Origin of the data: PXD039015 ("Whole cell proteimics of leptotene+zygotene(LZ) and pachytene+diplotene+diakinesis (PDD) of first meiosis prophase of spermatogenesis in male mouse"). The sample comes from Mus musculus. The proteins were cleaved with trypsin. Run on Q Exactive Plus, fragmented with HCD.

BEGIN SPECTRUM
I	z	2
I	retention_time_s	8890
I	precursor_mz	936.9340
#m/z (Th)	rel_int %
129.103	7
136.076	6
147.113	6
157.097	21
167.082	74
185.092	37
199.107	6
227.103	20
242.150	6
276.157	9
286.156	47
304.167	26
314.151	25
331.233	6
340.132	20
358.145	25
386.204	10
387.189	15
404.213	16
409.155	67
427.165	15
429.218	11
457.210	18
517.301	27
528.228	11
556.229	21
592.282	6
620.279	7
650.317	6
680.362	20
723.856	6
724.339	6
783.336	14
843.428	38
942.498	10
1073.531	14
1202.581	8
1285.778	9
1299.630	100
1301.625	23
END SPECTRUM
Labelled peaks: {"1299.630": "y10", "167.082": "internal PS-H2O", "409.155": "b4-H2O", "843.428": "y6", "185.092": "internal PS", "517.301": "y4", "358.145": "internal PEM", "157.097": "internal PS-CO", "556.229": "b5-H2O", "680.362": "y5", "340.132": "b3", "227.103": "internal PE", "457.210": "internal PEMV", "404.213": "y3", "387.189": "y3-NH3", "427.165": "b4", "1073.531": "y8", "783.336": "internal PEMVYY", "942.498": "y7", "386.204": "y3-H2O", "276.157": "y2", "1202.581": "y9", "620.279": "internal PEMVY", "129.103": "y1-H2O", "723.856": "y11 2+", "242.150": "internal IQ", "136.076": "imm(Y)", "650.317": "y10 2+", "147.113": "y1", "199.107": "internal PE-CO"}
Proposed peptide: (pyro)-QMPSFPEMVYYIQEK
Est. probability: 0.99
Mods: cyclisation to pyroglutamate on the N-terminus | Elemental formula: C87H125N17O25S2 | Monoisotopic mass: 1871.8474 Da | Intensity explained: 79% | Backbone bonds with an ion: 12 of 14 | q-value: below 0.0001 | Source protein: Proteasome adapter and scaffold protein ECM29 (Ecpas, Q6PDI5) | Order taken from the database: Q1-P3